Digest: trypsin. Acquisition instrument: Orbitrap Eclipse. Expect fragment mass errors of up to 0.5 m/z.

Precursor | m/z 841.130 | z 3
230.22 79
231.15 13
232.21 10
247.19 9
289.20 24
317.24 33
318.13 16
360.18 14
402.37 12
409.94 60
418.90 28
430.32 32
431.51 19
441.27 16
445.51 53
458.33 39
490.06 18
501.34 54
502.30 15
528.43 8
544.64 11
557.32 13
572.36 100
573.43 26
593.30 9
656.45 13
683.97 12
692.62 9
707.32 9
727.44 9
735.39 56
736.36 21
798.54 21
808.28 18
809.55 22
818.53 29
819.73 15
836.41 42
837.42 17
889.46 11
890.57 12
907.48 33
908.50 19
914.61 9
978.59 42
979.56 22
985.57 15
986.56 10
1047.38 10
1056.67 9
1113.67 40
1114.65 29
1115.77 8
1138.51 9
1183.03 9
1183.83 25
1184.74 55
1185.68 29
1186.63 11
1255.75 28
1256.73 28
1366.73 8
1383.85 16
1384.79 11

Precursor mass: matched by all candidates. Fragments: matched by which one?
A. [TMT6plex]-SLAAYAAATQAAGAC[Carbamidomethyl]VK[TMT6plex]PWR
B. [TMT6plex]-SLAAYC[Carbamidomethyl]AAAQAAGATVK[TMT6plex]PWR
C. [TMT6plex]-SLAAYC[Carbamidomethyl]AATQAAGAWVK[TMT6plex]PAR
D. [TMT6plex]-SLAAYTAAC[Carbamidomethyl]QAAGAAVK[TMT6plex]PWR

D fits best. Looking at matched b and y ions, we get 8 for A, 8 for B, 16 for C and 22 for D.

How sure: high
Explained peaks: a1+ 289.20; b1+ 317.24; a2+ 402.37; b2+ 430.32; y3-NH3+ 441.27; y3+ 458.33; b3+ 501.34; b3+ isotope 502.30; b4+ 572.36; b4+ isotope 573.43; y11++ 692.62; b5+ 735.39; b5+ isotope 736.36; y4-NH3+ 798.54; y13++ 808.28; b6-H2O+ 818.53; b6-H2O+ isotope 819.73; b6+ 836.41; b6+ isotope 837.42; b7-H2O+ 889.46; b7+ 907.48; b7+ isotope 908.50; y5+ 914.61; b8+ 978.59; b8+ isotope 979.56; y6+ 985.57; y6+ isotope 986.56; y7+ 1056.67; y8+ 1113.67; y8+ isotope 1114.65; b9+ 1138.51; y9+ 1184.74; y9+ isotope 1185.68; y10+ 1255.75; y10+ isotope 1256.73; y11-NH3+ 1366.73; y11+ 1383.85; y11+ isotope 1384.79